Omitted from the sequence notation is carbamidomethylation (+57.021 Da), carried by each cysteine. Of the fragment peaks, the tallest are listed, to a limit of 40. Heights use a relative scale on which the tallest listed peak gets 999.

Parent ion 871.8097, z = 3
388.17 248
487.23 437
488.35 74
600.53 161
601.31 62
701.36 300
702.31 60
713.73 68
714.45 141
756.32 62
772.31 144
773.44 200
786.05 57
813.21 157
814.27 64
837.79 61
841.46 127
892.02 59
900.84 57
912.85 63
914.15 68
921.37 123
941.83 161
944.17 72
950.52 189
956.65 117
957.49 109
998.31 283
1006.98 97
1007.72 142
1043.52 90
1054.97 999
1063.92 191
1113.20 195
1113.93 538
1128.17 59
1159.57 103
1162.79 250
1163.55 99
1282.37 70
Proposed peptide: GGYPILIVTEDIEQEALATLVVNR - almost certain, 99%
Mods: none
Calculated monoisotopic mass: 2612.4061 Da
Precursor mass error: +0.4 ppm
Cleavages seen: 10 of 23
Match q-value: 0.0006
Protein match: Os02g0102900 protein (Os02g0102900, B9F1P3)
Location: 294-317
Residues the ladder does not order: G1-L6, T9-E10, D11-E15, A16-L17, V22-R24
Peak labels: 388.17 -> y(3) | 487.23 -> y(4) | 600.53 -> y(5) | 701.36 -> y(6) | 702.31 -> y(6) M+1 | 714.45 -> b(7) | 772.31 -> y(7) | 786.05 -> y(14)^2 | 813.21 -> b(8) | 814.27 -> b(8) M+1 | 841.46 -> y(15)-H2O^2 | 892.02 -> y(16)-H2O^2 | 900.84 -> y(16)^2 | 921.37 -> b(17)^2 | 950.52 -> y(17)^2 | 956.65 -> y(9) | 1006.98 -> y(18)^2 | 1007.72 -> b(19)^2 | 1043.52 -> b(10) | 1063.92 -> b(20)^2 or y(19)^2 | 1113.93 -> b(21)^2 | 1159.57 -> y(21)-H2O^2

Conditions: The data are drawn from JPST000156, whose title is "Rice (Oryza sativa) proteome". Origin (species): Oryza sativa. Sample details: material: undifferentiated cultured cells; extract: tryptic digest. Protein digestion was performed with trypsin. The measurements were made on LTQ Orbitrap. Fragments were measured at unit resolution, so match them within 0.5 m/z.